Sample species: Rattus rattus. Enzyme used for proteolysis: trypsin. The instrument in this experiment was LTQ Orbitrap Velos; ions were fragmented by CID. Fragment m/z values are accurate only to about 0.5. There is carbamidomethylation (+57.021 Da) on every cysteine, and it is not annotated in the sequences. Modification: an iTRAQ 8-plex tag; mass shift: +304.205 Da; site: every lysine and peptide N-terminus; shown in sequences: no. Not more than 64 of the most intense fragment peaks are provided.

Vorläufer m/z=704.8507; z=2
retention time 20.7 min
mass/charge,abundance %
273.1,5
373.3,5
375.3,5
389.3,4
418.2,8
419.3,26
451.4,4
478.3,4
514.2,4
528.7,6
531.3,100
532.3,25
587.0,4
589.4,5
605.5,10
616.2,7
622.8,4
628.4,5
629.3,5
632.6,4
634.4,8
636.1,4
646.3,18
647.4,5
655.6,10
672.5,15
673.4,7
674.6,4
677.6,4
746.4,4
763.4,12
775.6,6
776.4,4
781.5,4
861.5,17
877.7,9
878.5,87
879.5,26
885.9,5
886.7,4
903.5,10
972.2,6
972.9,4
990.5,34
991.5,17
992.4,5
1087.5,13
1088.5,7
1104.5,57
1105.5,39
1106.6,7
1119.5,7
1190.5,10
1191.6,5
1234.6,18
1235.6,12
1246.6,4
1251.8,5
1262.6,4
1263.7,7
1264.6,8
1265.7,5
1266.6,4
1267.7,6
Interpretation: NSQEDLQDR
Probability correct: 99%
Modifications: only the fixed ones
Molecular formula: C49[13C]7H93N18[15N]O23
Calculated monoisotopic mass: 1407.6897 Da
Matched intensity: 56%
Bond coverage: 8 of 8
Order not fixed by the main ion series: none
Fragment assignments: 418.2 y3, 531.3 y4, 646.3 y5, 903.5 y7, 990.5 y8, 419.3 b1, 634.4 b3, 763.4 b4, 878.5 b5, 1119.5 b7, 1234.6 b8, 273.1 y2-NH3, 514.2 y4-NH3, 628.4 y5-H2O, 629.3 y5-NH3, 746.4 b4-NH3, 861.5 b5-NH3, 478.3 a2, 532.3 y4 M+1, 647.4 y5 M+1, 879.5 b5 M+1, 1235.6 b8 M+1